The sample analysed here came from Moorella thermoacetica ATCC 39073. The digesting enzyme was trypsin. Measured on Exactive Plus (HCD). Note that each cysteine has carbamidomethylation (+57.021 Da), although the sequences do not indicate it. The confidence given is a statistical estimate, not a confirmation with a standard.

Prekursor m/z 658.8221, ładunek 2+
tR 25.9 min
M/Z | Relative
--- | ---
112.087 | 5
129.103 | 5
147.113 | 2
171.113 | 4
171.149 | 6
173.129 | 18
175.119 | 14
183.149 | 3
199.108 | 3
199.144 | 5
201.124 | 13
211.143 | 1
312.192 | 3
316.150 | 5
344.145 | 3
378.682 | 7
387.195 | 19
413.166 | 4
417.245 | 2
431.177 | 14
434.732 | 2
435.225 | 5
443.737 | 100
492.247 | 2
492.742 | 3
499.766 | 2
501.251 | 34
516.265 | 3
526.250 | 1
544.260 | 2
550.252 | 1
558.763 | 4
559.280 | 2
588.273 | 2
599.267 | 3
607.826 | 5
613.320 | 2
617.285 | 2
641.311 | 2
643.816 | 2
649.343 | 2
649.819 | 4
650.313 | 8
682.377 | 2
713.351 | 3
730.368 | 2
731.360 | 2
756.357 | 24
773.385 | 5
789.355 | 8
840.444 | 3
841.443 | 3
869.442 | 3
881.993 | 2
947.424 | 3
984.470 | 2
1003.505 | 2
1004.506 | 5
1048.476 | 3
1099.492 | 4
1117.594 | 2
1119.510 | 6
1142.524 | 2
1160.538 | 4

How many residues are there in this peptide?
Its length is 11 residues.

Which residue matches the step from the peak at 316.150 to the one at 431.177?
The distance between the peaks is 115.027, which fits the residue mass of aspartate (D), 115.027.

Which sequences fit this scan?
SLDDLPANCRR - 99%

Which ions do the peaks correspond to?
175.119 y1, 773.385 y6, 387.195 y6++, 443.737 y7++, 501.251 y8++, 558.763 y9++, 201.124 b2, 316.150 b3, 431.177 b4, 544.260 b5, 641.311 b6, 1142.524 b10, 588.273 y4-NH3, 756.357 y6-NH3, 378.682 y6-NH3++, 869.442 y7-NH3, 435.225 y7-NH3++, 984.470 y8-NH3, 492.247 y8-H2O++, 492.742 y8-NH3++, 1099.492 y9-NH3, 550.252 y9-NH3++, 413.166 b4-H2O, 526.250 b5-H2O, 173.129 a2, 516.265 a5, 613.320 a6, 649.819 prec-H2O++, 650.313 prec-NH3++, 183.149 internal LP-CO, 211.143 internal LP, 344.145 internal LDD, 599.267 internal PANCR, 112.087 imm. R-NH3
Looks chimeric with: VVATGTPEEVCR, charge 2, m/z 659.33; its peaks: 199.144 b2, 789.355 y6, 947.424 y8, 1048.476 y9, 1119.510 y10